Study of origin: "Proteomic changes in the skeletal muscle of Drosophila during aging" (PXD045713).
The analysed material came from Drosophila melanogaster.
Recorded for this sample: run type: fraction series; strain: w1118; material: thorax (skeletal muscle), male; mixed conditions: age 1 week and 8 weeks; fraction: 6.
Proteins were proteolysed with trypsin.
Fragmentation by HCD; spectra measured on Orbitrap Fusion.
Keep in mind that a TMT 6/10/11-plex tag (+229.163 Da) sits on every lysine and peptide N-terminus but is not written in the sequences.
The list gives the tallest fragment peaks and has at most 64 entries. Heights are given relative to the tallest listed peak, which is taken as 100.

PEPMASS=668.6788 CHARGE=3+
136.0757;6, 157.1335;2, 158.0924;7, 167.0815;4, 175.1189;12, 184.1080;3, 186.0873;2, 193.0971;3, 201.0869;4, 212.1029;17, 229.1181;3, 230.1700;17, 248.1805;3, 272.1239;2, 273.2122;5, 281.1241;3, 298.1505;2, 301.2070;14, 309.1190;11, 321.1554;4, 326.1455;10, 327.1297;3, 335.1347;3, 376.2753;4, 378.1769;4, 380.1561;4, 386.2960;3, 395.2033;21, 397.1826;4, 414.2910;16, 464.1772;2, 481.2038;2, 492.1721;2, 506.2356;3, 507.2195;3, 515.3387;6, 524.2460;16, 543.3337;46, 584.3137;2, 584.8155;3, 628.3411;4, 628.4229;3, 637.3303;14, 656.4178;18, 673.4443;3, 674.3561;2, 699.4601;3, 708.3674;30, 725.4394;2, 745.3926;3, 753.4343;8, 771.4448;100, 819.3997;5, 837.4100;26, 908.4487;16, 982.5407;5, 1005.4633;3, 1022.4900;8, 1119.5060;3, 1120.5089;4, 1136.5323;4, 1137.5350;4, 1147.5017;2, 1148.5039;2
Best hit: ALELDPNNAEAIEGYR - 99%
PTMs: only the fixed ones
Chemical formula: C84[13C]4H139N22[15N]O30
Calculated mass: 2003.0163 Da
Error: -0.8 ppm
Share of listed intensity explained: 86%
Bond coverage: 14 of 15
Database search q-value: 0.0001
Source protein: Stress-induced-phosphoprotein 1 (Stip1, Q9VPN5)
Residues: 404-419
Species: Drosophila melanogaster
Observed mass: 2003.015 Da
Fragment ions: 136.0757 immonium Y, 158.0924 y1-NH3, 175.1189 y1, 184.1080 PN-CO internal, 186.0873 NA internal, 201.0869 AE internal, 212.1029 PN internal, 229.1181 LD internal, 230.1700 intact tag, 272.1239 AEA internal, 273.2122 a1, 301.2070 b1, 321.1554 y2-NH3, 326.1455 PNN internal, 327.1297 DPN internal, 378.1769 y3-NH3, 386.2960 a2, 395.2033 y3, 397.1826 PNNA internal, 414.2910 b2, 506.2356 y4-H2O, 507.2195 y4-NH3, 515.3387 a3, 524.2460 y4, 543.3337 b3, 628.4229 a4, 637.3303 y5, 656.4178 b4, 708.3674 y6, 753.4343 b5-H2O, 771.4448 b5, 819.3997 y7-H2O, 837.4100 y7, 908.4487 y8, 982.5407 b7, 1005.4633 y9-NH3, 1022.4900 y9, 1119.5060 y10-NH3, 1120.5089 y10-NH3 M+1, 1136.5323 y10, 1137.5350 y10 M+1